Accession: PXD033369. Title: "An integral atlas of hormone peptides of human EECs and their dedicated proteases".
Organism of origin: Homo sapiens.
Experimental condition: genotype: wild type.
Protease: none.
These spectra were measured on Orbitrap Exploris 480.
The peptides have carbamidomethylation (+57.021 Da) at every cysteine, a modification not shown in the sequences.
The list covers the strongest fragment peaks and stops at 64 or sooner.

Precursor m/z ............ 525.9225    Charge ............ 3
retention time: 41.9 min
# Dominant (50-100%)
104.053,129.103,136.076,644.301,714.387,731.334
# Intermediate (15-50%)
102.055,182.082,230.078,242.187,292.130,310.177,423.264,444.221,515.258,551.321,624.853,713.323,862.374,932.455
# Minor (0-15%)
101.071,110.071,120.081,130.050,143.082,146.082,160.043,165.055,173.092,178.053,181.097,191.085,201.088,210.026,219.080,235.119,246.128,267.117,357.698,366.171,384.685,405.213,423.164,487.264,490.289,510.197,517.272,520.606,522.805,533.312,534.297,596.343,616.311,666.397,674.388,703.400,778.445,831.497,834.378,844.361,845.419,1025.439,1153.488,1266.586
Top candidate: SRAEAESMYQIKY, probability 99%
Modified residues: none; Chemical formula: C68H106N18O23S; Mass error: +3.7 ppm; Share of listed intensity explained: 68%; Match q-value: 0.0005; Protein: Keratin, type II cytoskeletal 8 (KRT8, P05787); Stretches of unproven order: S1-E4
Peaks accounted for: 136.076: Y immonium, 731.334: b7, 714.387: y5, 104.053: M immonium, 644.301: b6, 862.374: b8, 515.258: b5, 310.177: y2, 713.323: b7-H2O, 102.055: E immonium, 292.130: int(YQ), 182.082: y1, 444.221: b4, 242.187: int(IK), 551.321: y4, 932.455: y7, 423.264: y3, 534.297: y4-NH3, 834.378: a8, 845.419: y6, 1153.488: b10, 533.312: y4-H2O, 101.071: Q immonium, 191.085: int(SM-CO), 357.698: y5^2, 201.088: int(AE), 405.213: int(YQI), 1025.439: b9, 366.171: b7^2, 844.361: b8-H2O, 173.092: int(AE-CO), 487.264: a5, 1266.586: b11, 219.080: int(SM)